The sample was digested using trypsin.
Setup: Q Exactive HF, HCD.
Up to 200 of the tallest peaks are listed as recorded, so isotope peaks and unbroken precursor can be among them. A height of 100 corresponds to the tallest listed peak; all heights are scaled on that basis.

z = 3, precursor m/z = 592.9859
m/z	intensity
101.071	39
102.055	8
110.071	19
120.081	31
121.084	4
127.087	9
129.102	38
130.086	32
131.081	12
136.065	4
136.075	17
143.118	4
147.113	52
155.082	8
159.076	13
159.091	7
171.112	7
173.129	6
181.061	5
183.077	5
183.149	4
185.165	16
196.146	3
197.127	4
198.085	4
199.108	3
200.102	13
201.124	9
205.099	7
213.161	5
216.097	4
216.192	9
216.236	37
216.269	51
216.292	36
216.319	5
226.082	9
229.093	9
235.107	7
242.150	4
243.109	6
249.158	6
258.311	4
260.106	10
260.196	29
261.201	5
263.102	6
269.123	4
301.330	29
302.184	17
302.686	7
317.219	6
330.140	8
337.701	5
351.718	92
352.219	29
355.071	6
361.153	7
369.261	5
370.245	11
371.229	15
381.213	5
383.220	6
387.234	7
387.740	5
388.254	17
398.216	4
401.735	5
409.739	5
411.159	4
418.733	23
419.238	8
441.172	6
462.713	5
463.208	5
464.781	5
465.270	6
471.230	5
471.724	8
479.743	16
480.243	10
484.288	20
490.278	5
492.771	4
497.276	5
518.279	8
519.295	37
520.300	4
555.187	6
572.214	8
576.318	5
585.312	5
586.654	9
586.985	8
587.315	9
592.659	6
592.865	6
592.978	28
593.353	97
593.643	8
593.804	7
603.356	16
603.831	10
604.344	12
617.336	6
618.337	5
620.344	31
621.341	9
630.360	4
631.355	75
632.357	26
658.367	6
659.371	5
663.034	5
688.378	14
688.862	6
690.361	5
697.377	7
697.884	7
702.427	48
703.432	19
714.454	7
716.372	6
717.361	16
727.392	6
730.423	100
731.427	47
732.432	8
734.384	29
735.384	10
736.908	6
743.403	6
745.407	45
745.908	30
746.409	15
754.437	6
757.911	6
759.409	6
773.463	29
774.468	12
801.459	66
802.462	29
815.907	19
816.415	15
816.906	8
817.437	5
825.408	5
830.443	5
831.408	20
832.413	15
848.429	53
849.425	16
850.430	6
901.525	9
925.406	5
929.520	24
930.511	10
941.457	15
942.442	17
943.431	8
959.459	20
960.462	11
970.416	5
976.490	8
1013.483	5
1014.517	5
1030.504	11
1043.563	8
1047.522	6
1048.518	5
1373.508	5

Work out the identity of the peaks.
147.113 -> y_1, 260.196 -> y_2, 388.254 -> y_3, 519.295 -> y_4, 620.344 -> y_5, 734.384 -> y_6, 848.429 -> y_7, 976.490 -> y_8, 1047.522 -> y_9, 213.161 -> b_2, 369.261 -> b_3, 484.288 -> b_4, 631.355 -> b_5, 730.423 -> b_6, 801.459 -> b_7, 929.520 -> b_8, 1043.563 -> b_9, 129.102 -> y_1-H2O, 130.086 -> y_1-NH3, 370.245 -> y_3-H2O, 371.229 -> y_3-NH3, 716.372 -> y_6-H2O, 717.361 -> y_6-NH3, 831.408 -> y_7-NH3, 959.459 -> y_8-NH3, 479.743 -> y_8-H2O++, 1030.504 -> y_9-NH3, 185.165 -> a_2, 603.356 -> a_5, 702.427 -> a_6, 773.463 -> a_7, 901.525 -> a_8, 143.118 -> internal VA-CO, 171.112 -> internal VA, 198.085 -> internal NT-H2O, 200.102 -> internal AQ, 216.097 -> internal NT, 229.093 -> internal NN, 235.107 -> internal DF-CO, 242.150 -> internal QI, 243.109 -> internal QN, 260.106 -> internal MQ, 263.102 -> internal DF, 330.140 -> internal NNT, 361.153 -> internal TMQ, 101.071 -> imm Q, 120.081 -> imm F, 121.084 -> imm F 13C, 261.201 -> y_2 13C, 480.243 -> y_8-H2O++ 13C, 520.300 -> y_4 13C, 621.341 -> y_5 13C, 632.357 -> b_5 13C, 703.432 -> a_6 13C, 731.427 -> b_6 13C, 732.432 -> b_6 13C2, 735.384 -> y_6 13C, 774.468 -> a_7 13C, 802.462 -> b_7 13C, 832.413 -> y_7-NH3 13C, 849.425 -> y_7 13C, 850.430 -> y_7 13C2, 960.462 -> y_8-NH3 13C, 1048.518 -> y_9 13C

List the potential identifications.
LVRDFVAQNNTMQIK [very strong]

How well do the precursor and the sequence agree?
Theory gives m/z 592.9857; the error is then +0.4 ppm.

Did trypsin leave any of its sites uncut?
No cut occurred after R3, so the count is 1.

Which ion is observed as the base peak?
Assignment for m/z 730.423: b_6, i.e. the first 6 residues (LVRDFV), charge 1+.

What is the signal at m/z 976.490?
At m/z 976.490: y_8, corresponding to the last 8 residues (QNNTMQIK), charge 1+.